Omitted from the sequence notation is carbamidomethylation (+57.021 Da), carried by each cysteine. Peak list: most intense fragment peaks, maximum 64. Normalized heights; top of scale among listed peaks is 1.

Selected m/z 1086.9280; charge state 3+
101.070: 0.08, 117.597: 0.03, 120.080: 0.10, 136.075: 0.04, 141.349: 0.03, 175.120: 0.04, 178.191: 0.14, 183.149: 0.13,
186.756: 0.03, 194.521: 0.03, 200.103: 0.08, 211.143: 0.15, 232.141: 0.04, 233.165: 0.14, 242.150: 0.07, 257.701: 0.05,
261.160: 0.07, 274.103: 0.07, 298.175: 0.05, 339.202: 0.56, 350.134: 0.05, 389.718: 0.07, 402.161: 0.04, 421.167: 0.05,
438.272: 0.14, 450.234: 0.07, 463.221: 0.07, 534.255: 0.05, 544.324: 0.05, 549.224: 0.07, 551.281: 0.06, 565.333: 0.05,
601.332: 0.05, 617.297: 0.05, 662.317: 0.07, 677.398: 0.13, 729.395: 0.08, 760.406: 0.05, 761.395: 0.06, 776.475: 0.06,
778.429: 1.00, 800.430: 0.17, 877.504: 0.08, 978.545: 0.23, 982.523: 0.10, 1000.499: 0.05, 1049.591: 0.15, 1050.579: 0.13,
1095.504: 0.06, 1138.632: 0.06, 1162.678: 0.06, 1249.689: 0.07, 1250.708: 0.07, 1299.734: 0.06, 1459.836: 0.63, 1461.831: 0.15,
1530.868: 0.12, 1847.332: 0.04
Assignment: LFSDAQPLQPLQVYQAPLSLATVPHQALGR (confidence 0.99)
Modifications: none
Formula: C149H236N40O42
Calculated mass: 3257.7561 Da
Precursor mass error: +1.9 ppm
Matched intensity: 76%
Cleavages seen: 17 of 29
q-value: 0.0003
Order taken from the database: L1-F2, S3-D4, L8-Q9, P10-Q15, P17-L18, P24-H25, Q26-L28
Annotated peaks: 101.070: immonium Q, 120.080: immonium F, 136.075: immonium Y, 175.120: y1, 183.149: internal-PL-CO, 200.103: internal-AQ, 211.143: internal-PL, 232.141: y2, 233.165: a2, 242.150: internal-LQ, 261.160: b2, 274.103: internal-SDA, 298.175: internal-PLS, 339.202: internal-QPL, 350.134: internal-FSD, 389.718: y7++, 402.161: internal-SDAQ, 438.272: internal-PLQV, 463.221: b4, 534.255: b5, 544.324: y5, 601.332: internal-PLQVY, 662.317: b6, 677.398: internal-PLQPLQ, 729.395: internal-PLQVYQ, 761.395: y7-NH3, 778.429: y7, 877.504: y8, 978.545: y9, 1000.499: b9, 1049.591: y10, 1162.678: y11, 1249.689: y12, 1250.708: y23++, 1459.836: y14, 1530.868: y15

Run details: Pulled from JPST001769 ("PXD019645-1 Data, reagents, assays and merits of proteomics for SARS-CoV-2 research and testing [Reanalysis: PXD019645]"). Digestion: trypsin. Data were collected on Orbitrap Fusion Lumos.